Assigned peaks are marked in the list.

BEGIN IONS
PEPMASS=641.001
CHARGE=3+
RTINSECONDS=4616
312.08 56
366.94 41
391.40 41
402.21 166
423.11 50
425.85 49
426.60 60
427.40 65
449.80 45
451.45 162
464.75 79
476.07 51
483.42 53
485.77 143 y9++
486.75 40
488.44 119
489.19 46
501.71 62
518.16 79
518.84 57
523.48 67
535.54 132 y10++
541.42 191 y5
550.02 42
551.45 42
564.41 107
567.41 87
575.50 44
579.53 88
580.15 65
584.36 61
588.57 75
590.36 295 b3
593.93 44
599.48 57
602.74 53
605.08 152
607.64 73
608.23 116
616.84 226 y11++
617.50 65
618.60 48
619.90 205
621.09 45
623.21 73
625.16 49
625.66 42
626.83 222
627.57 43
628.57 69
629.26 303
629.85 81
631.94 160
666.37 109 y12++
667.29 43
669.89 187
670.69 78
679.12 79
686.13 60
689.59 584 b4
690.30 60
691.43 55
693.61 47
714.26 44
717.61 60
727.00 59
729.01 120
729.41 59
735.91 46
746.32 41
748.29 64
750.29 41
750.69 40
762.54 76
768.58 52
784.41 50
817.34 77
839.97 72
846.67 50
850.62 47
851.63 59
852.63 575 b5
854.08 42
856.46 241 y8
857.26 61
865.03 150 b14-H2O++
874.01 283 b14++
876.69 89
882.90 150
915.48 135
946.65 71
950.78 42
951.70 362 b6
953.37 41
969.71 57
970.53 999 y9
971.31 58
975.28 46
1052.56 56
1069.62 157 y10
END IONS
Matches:
#1 [+304.2071]-LGDVYVND[-18.0106]AFGTAHR	toss-up
#2 [+304.2071]-LGDVYVNDAFGT[-18.0106]AHR	long shot

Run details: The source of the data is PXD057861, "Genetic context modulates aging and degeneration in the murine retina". Sample organism: Mus musculus. Enzyme used for proteolysis: trypsin. Fragmentation: CID; instrument: Orbitrap Eclipse. Fragment masses are of low resolution, good to about 0.5 m/z.